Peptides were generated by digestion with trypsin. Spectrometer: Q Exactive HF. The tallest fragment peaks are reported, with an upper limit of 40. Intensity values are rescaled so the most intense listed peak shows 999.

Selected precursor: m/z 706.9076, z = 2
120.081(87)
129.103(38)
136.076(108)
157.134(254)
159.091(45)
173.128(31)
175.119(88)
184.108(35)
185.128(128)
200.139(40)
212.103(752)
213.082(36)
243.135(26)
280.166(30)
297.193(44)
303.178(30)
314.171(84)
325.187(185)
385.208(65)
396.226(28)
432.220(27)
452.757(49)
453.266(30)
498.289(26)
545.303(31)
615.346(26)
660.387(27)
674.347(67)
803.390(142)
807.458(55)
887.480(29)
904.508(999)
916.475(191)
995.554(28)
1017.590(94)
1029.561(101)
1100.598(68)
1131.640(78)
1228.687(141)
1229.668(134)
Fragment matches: {"y1": 175.119, "y5": 660.387, "y6": 807.458, "y7": 904.508, "y7++": 452.757, "y8": 1017.590, "y9": 1131.640, "y10": 1228.687, "b2": 185.128, "b4": 396.226, "y7-NH3": 887.480, "a2": 157.134, "internal-PN-CO": 184.108, "internal-PN": 212.103, "internal-IPN": 325.187, "F immonium": 120.081}
Best match: AIPNIPFQMLLR
Posterior probability: 99%
PTMs: none; Formula: C66H109N17O15S; Calculated monoisotopic mass: 1411.8010 Da; Mass error: -0.2 ppm; Intensity explained: 68%; Backbone bonds with an ion: 7 of 11; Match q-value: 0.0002; Neutral mass: 1411.801 Da; Order not fixed by the main ion series: A1-I2, Q8-L11